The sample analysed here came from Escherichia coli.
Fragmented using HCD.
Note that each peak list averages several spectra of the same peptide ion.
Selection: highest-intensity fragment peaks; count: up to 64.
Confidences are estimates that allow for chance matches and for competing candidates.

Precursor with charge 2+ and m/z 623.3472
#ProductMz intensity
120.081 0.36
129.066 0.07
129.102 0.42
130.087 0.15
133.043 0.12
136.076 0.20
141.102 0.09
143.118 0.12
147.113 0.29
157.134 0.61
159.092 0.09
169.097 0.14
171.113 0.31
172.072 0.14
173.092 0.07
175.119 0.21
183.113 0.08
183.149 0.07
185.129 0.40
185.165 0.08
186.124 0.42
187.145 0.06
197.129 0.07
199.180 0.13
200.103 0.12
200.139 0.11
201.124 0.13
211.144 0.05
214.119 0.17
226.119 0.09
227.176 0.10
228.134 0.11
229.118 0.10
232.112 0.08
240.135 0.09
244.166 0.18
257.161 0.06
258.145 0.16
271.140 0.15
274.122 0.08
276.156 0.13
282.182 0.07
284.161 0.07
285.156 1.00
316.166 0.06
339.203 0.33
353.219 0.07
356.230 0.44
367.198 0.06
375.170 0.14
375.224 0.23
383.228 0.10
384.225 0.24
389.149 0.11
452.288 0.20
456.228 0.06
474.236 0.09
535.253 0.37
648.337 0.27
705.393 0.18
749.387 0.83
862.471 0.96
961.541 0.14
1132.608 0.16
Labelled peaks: 147.113 -> y1, 276.156 -> y2, 375.224 -> y3, 535.253 -> y4, 648.337 -> y5, 749.387 -> y6, 862.471 -> y7, 961.541 -> y8, 1132.608 -> y10, 171.113 -> b2, 285.156 -> b3, 384.225 -> b4, 129.102 -> y1-H2O, 130.087 -> y1-NH3, 258.145 -> y2-H2O, 367.198 -> b4-NH3, 143.118 -> a2, 257.161 -> a3, 356.230 -> a4, 172.072 -> internal GN, 186.124 -> internal NV-CO, 201.124 -> internal VE-CO, 214.119 -> internal NV, 229.118 -> internal VE, 271.140 -> internal GNV, 274.122 -> internal LC[Carbamidomethyl], 375.170 -> internal TLC[Carbamidomethyl], 389.149 -> internal C[Carbamidomethyl]VE, 474.236 -> internal TLC[Carbamidomethyl]V, 133.043 -> Imm-C(cam)
Interpretation: LGNVITLC[Carbamidomethyl]VEK
Confidence: 99%
Mods: carbamidomethylation on C8 | Theoretical neutral mass: 1244.6799 Da | Explained intensity: 62% | From protein: Elongation factor 4 (lepA, P60785) | Taxon: Escherichia coli | Order not shown by the fragments: none